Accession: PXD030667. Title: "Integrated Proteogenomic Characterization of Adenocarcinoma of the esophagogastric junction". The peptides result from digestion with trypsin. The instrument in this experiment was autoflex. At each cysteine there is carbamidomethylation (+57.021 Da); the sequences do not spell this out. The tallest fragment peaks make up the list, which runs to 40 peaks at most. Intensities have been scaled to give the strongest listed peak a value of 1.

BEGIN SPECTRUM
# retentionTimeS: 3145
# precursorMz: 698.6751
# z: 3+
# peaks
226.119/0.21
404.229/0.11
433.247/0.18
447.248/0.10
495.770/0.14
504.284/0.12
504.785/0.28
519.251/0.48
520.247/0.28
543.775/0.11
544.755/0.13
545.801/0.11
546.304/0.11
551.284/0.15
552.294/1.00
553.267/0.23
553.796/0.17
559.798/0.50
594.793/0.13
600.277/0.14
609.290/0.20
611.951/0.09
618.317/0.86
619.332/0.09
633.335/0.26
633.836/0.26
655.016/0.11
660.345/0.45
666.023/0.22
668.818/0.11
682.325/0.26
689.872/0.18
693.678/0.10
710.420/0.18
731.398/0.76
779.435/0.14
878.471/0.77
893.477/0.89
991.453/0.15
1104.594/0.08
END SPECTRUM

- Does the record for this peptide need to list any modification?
  Yes, it is modified: phosphorylation on S7.

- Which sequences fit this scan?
  #1 RPTELLS(ph)NPQFIVDGATR	fairly confident, 95%

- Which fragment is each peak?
  226.119 = internal PQ; 404.229 = y4; 447.248 = b8-H3PO4^2; 495.770 = b9-H3PO4^2; 519.251 = y5; 543.775 = y10-NH3^2; 544.755 = b9^2; 552.294 = y10^2; 559.798 = b10-H3PO4^2; 600.277 = b10-NH3^2; 618.317 = y6; 633.335 = b11-H3PO4^2; 633.836 = b11-H3PO4^2 iso1; 666.023 = p-H3PO4^3; 682.325 = b11^2; 689.872 = b12-H3PO4^2; 710.420 = b6; 731.398 = y7; 779.435 = b7-H3PO4; 878.471 = y8; 893.477 = b8-H3PO4; 991.453 = b8

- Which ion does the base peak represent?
  That peak, m/z 552.294, is y10^2: the last 10 residues (PQFIVDGATR), charge 2+.